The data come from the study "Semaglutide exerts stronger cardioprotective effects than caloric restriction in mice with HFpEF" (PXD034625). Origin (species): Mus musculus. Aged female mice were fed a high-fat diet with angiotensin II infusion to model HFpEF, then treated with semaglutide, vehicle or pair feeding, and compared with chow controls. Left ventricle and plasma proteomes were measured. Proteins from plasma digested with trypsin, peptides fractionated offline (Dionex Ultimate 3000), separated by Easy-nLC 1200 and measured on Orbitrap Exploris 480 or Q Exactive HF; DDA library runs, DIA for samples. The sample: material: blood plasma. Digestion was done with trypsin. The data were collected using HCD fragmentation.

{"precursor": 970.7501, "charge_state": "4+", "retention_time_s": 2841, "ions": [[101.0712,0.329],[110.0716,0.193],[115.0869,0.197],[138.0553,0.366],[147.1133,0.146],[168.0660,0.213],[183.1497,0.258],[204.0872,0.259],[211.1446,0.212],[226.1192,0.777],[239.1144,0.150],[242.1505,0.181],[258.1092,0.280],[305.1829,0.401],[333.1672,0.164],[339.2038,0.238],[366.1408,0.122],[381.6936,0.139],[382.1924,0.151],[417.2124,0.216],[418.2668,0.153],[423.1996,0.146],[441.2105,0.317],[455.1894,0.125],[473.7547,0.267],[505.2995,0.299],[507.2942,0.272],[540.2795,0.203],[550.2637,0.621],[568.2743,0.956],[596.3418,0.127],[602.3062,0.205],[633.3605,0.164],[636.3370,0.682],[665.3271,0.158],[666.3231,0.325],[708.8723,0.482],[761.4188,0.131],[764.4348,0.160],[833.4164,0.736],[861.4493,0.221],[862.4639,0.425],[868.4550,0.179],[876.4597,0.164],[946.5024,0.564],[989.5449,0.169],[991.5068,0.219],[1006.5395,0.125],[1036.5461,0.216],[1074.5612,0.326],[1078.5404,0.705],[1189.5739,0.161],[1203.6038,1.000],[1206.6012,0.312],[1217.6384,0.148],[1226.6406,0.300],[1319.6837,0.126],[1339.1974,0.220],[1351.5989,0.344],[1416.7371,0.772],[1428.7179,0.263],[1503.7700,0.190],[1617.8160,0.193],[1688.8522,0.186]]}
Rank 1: HTESLPPALQEPQPAGSQPLLANSPLQSETQQSLGTK (prob. 99%)
Modified residues: none; Formula: C167H271N47O59; Bond coverage: 26 of 36; Precursor neutral mass: 3878.971 Da
Explained peaks: 101.0712 -> imm. Q, 110.0716 -> imm. H, 147.1133 -> y1, 183.1497 -> int LP-CO, 211.1446 -> int LP, 226.1192 -> int PQ, 239.1144 -> b2, 242.1505 -> int LQ, 258.1092 -> int QE, 305.1829 -> y3, 333.1672 -> b6++, 339.2038 -> int QPL, 381.6936 -> b7++, 417.2124 -> b8++, 418.2668 -> y4, 441.2105 -> int PAGSQ, 455.1894 -> b4, 473.7547 -> b9++, 505.2995 -> y5, 507.2942 -> int PPALQ, 540.2795 -> a5, 550.2637 -> b5-H2O, 568.2743 -> b5, 596.3418 -> int PLLANS, 602.3062 -> b11++, 633.3605 -> y6, 636.3370 -> int PPALQE, 665.3271 -> b6, 708.8723 -> y13++, 761.4188 -> y7, 833.4164 -> b8, 862.4639 -> y8, 946.5024 -> b9, 991.5068 -> y9, 1006.5395 -> y19++, 1074.5612 -> b10, 1078.5404 -> y10, 1189.5739 -> y11-NH3, 1203.6038 -> b11, 1206.6012 -> y11, 1217.6384 -> y24-H2O++, 1226.6406 -> y24++, 1319.6837 -> y12, 1339.1974 -> y26++, 1416.7371 -> y13, 1428.7179 -> b13, 1503.7700 -> y14, 1617.8160 -> y15, 1688.8522 -> y16